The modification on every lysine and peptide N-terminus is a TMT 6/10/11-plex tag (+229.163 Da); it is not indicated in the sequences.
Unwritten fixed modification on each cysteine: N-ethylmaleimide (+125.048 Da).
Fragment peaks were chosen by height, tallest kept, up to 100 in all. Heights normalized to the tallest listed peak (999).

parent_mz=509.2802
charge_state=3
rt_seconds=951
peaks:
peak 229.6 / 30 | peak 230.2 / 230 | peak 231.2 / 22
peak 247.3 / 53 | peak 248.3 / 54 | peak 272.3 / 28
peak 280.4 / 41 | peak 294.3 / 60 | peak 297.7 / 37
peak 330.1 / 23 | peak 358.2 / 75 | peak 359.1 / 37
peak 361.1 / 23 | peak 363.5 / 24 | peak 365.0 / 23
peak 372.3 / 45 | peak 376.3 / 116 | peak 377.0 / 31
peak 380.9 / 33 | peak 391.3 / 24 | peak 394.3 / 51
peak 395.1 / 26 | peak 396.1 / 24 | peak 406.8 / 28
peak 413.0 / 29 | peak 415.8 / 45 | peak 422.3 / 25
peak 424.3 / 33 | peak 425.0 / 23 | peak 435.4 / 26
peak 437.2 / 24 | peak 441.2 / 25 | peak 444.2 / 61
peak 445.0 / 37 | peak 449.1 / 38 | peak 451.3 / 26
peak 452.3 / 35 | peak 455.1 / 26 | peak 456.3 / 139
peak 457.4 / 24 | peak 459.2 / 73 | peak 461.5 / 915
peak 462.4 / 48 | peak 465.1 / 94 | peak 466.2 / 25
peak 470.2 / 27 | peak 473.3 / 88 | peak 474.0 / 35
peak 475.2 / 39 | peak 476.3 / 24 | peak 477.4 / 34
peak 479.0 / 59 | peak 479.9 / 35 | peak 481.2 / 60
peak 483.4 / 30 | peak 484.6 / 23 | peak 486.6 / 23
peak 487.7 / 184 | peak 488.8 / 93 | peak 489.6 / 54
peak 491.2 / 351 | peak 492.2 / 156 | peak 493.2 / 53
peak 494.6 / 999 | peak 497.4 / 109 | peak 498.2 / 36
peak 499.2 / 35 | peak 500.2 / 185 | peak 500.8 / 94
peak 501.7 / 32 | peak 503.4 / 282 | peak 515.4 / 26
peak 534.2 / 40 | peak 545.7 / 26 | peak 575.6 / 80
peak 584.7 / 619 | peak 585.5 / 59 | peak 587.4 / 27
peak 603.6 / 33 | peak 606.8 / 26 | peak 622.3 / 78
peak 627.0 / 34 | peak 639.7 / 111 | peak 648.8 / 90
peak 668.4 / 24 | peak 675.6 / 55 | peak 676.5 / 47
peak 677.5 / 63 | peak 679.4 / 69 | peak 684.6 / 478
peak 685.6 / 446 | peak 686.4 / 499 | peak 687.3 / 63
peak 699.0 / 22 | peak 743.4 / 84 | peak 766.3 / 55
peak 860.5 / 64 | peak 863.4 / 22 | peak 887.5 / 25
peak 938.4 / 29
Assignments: 376.3 is y1; 584.7 is y7++; 459.2 is b2; 230.2 is b2++; 622.3 is b3; 679.4 is b4; 766.3 is b5; 743.4 is y3-NH3; 503.4 is parent-H2O+++
Rank 1: QTYGSCRK (prob. 98%)
Mods: only the fixed ones; Formula: C60[13C]8H110N16[15N]2O19S; Matched intensity: 17%; Backbone bonds with an ion: 6 of 7; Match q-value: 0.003; Order not shown by the fragments: C6-R7

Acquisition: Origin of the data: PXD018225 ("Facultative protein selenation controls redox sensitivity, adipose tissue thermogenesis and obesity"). Taxon: Mus musculus. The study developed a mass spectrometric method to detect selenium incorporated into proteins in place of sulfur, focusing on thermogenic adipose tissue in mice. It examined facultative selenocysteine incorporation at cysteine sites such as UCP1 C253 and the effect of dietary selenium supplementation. Protein digestion was performed with trypsin. Instrument = LTQ Orbitrap Velos; fragmentation = CID. Low-resolution MS/MS; allow 0.5 m/z on fragment masses.